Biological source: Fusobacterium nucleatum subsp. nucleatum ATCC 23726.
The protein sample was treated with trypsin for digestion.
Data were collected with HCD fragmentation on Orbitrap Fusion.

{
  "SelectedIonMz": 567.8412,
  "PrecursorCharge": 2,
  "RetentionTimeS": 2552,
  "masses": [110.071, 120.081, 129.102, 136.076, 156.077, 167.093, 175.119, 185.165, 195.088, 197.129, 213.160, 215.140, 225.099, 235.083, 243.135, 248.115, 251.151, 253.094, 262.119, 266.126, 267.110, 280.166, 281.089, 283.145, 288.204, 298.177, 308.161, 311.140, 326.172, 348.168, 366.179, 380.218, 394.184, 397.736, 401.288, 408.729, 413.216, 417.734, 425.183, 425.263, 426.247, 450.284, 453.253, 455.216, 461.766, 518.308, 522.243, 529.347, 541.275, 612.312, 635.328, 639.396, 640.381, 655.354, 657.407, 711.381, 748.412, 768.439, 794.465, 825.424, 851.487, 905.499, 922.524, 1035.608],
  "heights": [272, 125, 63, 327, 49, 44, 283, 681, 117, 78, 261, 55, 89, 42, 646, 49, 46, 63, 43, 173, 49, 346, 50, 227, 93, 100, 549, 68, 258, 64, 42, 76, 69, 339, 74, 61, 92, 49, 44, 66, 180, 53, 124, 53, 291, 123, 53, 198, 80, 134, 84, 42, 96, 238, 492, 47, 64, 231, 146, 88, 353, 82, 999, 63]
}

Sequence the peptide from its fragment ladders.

The precursor ion (m/z 567.8412, charge 2+) has a neutral mass of 1133.668 Da.

From the C-terminus, the y series, with water plus one proton (19.018) as its origin:
y1 175.119: +156.101 = R
y2 288.204: +113.085 = L/I
y3 401.288: +113.084 = L/I
y4 529.347: +128.059 = Q
y5 657.407: +128.060 = Q
y6 794.465: +137.058 = H
y7 851.487: +57.022 = G
y8 922.524: +71.037 = A
y9 1035.608: +113.084 = L/I
From the last y ion to the intact peptide (MH+): 99.07 = V

The matched peptide is VIAGHQQLLR, calculated mass 1133.667 Da. The mass differences alone cannot distinguish L from I.

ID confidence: high
Peak identities: 922.524 y8, 185.165 a2, 657.407 y5, 851.487 y7, 397.736 y6++, 461.766 y8++, 175.119 y1, 110.071 H immonium, 213.160 b2, 529.347 y4, 426.247 y7++, 266.126 internal HQ, 794.465 y6, 453.253 y8-NH3++, 518.308 y9++, 195.088 internal GH, 640.381 y5-NH3, 288.204 y2, 905.499 y8-NH3, 401.288 y3, 394.184 internal HQQ, 1035.608 y9, 417.734 y7-NH3++, 167.093 internal GH-CO
Further peaks fit a co-eluting peptide: YFNVAGAHEK, 2+, precursor 568.28. Ions: 311.140 b2, 413.216 y3, 425.183 b3, 541.275 y5, 612.312 y6, 711.381 y7, 825.424 y8